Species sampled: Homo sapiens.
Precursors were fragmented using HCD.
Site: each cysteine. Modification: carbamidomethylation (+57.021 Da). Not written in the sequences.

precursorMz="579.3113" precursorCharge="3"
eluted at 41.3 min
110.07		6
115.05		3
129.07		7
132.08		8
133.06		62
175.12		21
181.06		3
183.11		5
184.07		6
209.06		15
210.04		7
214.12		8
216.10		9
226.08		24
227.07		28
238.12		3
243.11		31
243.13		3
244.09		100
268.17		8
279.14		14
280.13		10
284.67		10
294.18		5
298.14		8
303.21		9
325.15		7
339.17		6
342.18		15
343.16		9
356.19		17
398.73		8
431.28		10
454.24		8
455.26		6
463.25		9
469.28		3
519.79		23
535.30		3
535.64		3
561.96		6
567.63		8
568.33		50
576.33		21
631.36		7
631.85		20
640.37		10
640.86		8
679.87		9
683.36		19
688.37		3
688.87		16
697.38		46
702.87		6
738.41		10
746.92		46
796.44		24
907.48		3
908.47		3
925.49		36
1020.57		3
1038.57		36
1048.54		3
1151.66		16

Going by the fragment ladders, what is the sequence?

A neutral mass of 1734.912 Da follows from the precursor at m/z 579.3113 with charge 3+.

Here is the y series, read from the C-terminus and starting from water plus a proton (19.018):
y1 175.12: +156.10 = R
y2 303.21: +128.09 = K
y3 431.28: +128.07 = Q
y4 568.33: +137.05 = H
y5 683.36: +115.03 = D
y6 796.44: +113.08 = L/I
y7 925.49: +129.05 = E
y8 1038.57: +113.08 = L/I
y9 1151.66: +113.09 = L/I
Intact peptide (MH+) less the final y ion: 584.26 = a gap that this step does not resolve

The b ions, taken from the N-terminus, build up from a proton (1.007):
b2 244.09: +243.08 = a gap that may be D + Q, or E + N, or G + W (this step gives no order)
b3 343.16: +99.07 = V

Across the two ladders, b 343.16 to the complement of y 1151.66: 242.11 = a gap that may be N + Q (this step gives no order)

Reading, N- to C-terminus: <243.08>V<242.11>LLELDHQKR (unresolved stretches are given as masses). Mass does not tell L from I, so L stands for either.

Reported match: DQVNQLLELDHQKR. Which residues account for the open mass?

243.08 = DQ (calculated 243.086)
242.11 = NQ (calculated 242.102)
Calculated mass 1734.901 Da; observed 1734.912 Da.

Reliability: very strong, 99%
Interpreted peaks: 175.12 (y1), 303.21 (y2), 431.28 (y3), 568.33 (y4), 284.67 (y4 2+), 683.36 (y5), 796.44 (y6), 398.73 (y6 2+), 925.49 (y7), 463.25 (y7 2+), 1038.57 (y8), 519.79 (y8 2+), 1151.66 (y9), 576.33 (y9 2+), 640.37 (y10 2+), 697.38 (y11 2+), 746.92 (y12 2+), 244.09 (b2), 343.16 (b3), 907.48 (y7-H2O), 908.47 (y7-NH3), 454.24 (y7-H2O 2+), 1020.57 (y8-H2O), 631.36 (y10-H2O 2+), 631.85 (y10-NH3 2+), 688.37 (y11-H2O 2+), 688.87 (y11-NH3 2+), 738.41 (y12-NH3 2+), 226.08 (b2-H2O), 227.07 (b2-NH3), 325.15 (b3-H2O), 216.10 (a2), 214.12 (internal-VN), 243.11 (internal-NQ), 243.13 (internal-LE), 342.18 (internal-QVN), 356.19 (internal-NQL), 455.26 (internal-VNQL), 469.28 (internal-NQLL), 110.07 (immonium H)